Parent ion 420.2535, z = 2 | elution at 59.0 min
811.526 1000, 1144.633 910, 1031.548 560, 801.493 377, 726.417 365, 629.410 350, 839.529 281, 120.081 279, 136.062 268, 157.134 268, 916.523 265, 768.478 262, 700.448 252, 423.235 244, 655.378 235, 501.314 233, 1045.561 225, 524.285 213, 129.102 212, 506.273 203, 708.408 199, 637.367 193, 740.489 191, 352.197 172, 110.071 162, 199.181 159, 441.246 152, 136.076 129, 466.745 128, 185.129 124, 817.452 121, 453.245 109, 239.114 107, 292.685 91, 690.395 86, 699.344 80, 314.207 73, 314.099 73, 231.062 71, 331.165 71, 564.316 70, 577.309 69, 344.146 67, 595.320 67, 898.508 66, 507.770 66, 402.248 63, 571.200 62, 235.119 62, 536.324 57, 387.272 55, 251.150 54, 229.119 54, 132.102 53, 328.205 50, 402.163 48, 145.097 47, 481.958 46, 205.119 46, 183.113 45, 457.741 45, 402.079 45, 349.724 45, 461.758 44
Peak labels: y1 at 132.102, y4 at 441.246, y6 at 655.378, y7 at 726.417, b2 at 185.129, b5 at 536.324, b6 at 637.367, b7 at 708.408, y4-H2O at 423.235, b7-H2O at 690.395, a2 at 157.134, imm. H at 110.071
Candidate: LATLHTAL
Posterior probability: 99%
Mods: none; Theoretical neutral mass: 838.4913 Da; Precursor mass error: +1.4 ppm; Matched intensity: 20%; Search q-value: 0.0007; Source protein: Zinc finger protein 335 (ZNF335, Q9H4Z2); Position in protein: 1158-1165; Taxon: Homo sapiens; Precursor neutral mass: 838.492 Da
Probably co-isolated: ILDDTAKNLRV, charge 3, m/z 419.91; its peaks: y3 at 387.272, y4 at 501.314, y5 at 629.410, y6 at 700.448, y7 at 801.493, y8 at 916.523, y9 at 1031.548, y10 at 1144.633

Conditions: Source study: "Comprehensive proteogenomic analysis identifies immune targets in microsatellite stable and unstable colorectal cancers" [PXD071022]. The biological source of the sample is Homo sapiens. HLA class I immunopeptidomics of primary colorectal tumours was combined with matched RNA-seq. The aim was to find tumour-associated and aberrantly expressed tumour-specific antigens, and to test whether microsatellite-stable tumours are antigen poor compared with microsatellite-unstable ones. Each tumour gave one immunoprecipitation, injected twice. The sample: material: primary tumor tissue (colon); clinical group: colorectal adenocarcinoma; extract: HLA class I peptides (W6/32 immunoprecipitation). The experiment did not involve protease digestion of the sample. For these measurements the instrument was Orbitrap Ascend.